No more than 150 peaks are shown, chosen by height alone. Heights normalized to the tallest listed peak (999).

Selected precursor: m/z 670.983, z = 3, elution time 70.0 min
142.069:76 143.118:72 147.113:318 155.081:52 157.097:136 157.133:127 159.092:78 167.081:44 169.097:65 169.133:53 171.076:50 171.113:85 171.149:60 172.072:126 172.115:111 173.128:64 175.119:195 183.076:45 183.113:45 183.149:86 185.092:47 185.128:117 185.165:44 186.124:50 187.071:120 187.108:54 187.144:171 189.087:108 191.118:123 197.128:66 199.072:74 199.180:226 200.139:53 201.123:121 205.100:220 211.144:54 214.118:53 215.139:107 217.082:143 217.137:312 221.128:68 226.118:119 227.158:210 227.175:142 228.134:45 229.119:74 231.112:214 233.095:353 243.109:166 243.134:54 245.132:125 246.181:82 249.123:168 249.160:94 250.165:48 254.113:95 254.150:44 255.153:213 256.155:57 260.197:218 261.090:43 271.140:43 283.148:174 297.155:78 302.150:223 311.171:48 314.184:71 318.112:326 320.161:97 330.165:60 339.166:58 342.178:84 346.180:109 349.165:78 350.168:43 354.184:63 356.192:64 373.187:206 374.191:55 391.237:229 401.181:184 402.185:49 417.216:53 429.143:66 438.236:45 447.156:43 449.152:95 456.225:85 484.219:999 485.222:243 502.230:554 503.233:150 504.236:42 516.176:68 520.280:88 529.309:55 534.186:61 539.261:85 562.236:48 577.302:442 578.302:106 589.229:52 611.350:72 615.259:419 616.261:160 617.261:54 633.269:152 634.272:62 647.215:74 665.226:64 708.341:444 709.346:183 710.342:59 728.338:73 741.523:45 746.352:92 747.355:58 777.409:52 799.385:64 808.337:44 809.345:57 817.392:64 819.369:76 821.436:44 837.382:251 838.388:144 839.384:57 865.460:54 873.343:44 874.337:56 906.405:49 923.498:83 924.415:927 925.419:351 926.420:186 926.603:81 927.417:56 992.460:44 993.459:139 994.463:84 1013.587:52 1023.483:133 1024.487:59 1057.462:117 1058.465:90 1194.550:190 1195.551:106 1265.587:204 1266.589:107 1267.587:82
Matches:
1) (pyro)-QAAFTMIAGNVSEMGEMIK 0.99
Modified residues: cyclisation to pyroglutamate on the N-terminus
Formula: C86H139N21O28S3
Theoretical neutral mass: 2009.9261 Da
Matched intensity: 69%
Bond coverage: 16 of 18
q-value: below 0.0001
Protein: Cytochrome c (VSAL_II0462, B6ER86)
Residues: 39-57
Neutral mass: 2009.927 Da
Fragment annotation:
484.219 → b5-H2O
924.415 → y8
502.230 → b5
708.341 → y6
577.302 → y5
615.259 → b6-H2O
233.095 → internal TM
925.419 → y8 isotope
318.112 → internal EMG
147.113 → y1
217.137 → internal MI-CO
837.382 → y7
485.222 → b5-H2O isotope
391.237 → y3
302.150 → internal AFT-H2O
205.100 → internal TM-CO
260.197 → y2
231.112 → internal FT-H2O
373.187 → a4
1265.587 → y12
1194.550 → y11
926.420 → y8 2nd isotope
401.181 → b4
709.346 → y6 isotope
249.123 → internal FT
243.109 → internal AGN
616.261 → b6-H2O isotope
633.269 → b6
503.233 → b5 isotope
838.388 → y7 isotope
217.082 → internal SE
1023.483 → y9
157.133 → internal IA-CO
172.072 → internal GN
245.132 → internal MI
187.071 → internal GE
226.118 → a3
185.128 → internal IA
346.180 → internal TMI
189.087 → internal SE-CO
1266.589 → y12 isotope
578.302 → y5 isotope
1195.551 → y11 isotope
320.161 → internal AFT
449.152 → internal MGEM
254.113 → b3
746.352 → b7
520.280 → y4
342.178 → internal AGNV
1267.587 → y12 2nd isotope
819.369 → y7-H2O
199.072 → internal SE-H2O
728.338 → b7-H2O
221.128 → internal FT-CO
169.097 → internal VS-H2O
799.385 → b8-H2O
356.192 → internal IAGN
817.392 → b8
634.272 → b6 isotope
1024.487 → y9 isotope
747.355 → b7 isotope
839.384 → y7 2nd isotope
927.417 → y8 3rd isotope
374.191 → a4 isotope
187.108 → internal VS
617.261 → b6-H2O 2nd isotope
214.118 → internal NV
417.216 → internal TMIA
155.081 → a2
186.124 → internal NV-CO
402.185 → b4 isotope
906.405 → y8-H2O
183.076 → b2
261.090 → internal EM
447.156 → internal EMGE
271.140 → internal GNV
504.236 → b5 2nd isotope

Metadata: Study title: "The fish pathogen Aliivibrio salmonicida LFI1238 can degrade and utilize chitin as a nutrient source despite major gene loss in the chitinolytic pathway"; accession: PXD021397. Species of origin: Aliivibrio salmonicida LFI1238. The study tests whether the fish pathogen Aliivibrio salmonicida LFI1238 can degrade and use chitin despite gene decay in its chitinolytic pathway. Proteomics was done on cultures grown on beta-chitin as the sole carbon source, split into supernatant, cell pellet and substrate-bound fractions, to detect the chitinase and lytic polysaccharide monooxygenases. The sample: strain: LFI1238; medium: minimal medium with 1% beta-chitin as sole carbon source; time: mid-exponential phase. The digesting enzyme was trypsin. MS2 spectra: HCD, acquired on Q Exactive.